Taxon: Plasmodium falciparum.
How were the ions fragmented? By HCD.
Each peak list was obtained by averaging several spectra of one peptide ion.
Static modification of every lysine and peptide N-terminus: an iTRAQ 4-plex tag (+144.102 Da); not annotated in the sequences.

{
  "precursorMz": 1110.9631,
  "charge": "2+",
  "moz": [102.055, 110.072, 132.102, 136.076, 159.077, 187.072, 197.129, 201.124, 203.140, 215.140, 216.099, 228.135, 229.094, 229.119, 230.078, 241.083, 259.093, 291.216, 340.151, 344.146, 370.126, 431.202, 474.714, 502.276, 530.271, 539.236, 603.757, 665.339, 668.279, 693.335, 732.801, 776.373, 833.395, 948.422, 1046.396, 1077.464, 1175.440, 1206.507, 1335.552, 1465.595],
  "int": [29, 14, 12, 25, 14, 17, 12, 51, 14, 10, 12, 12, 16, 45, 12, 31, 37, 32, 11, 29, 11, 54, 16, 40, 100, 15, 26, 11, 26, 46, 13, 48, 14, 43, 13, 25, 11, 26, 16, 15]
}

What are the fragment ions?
{"y1": 132.102, "y2": 203.140, "b3": 431.202, "b4": 530.271, "b5": 693.335, "b8": 1046.396, "b9": 1175.440, "b6-H3PO4": 776.373, "b7-H3PO4": 833.395, "b8-H3PO4": 948.422, "b9-H3PO4": 1077.464, "b10-H3PO4": 1206.507, "b11-H3PO4": 1335.552, "a4": 502.276, "a5": 665.339, "int DA-CO": 159.077, "int DA": 187.072, "int ID-CO": 201.124, "int ID": 229.119, "int EE-H2O": 241.083, "int EE": 259.093, "int DID": 344.146, "Imm-E": 102.055, "Imm-Y": 136.076}

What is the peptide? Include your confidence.
1. DGNVYT(ph)GDEEEEIDIDAI (very strong)

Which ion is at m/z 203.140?
The ion at m/z 203.140 is y2, corresponding to the last 2 residues (AI), charge 1+.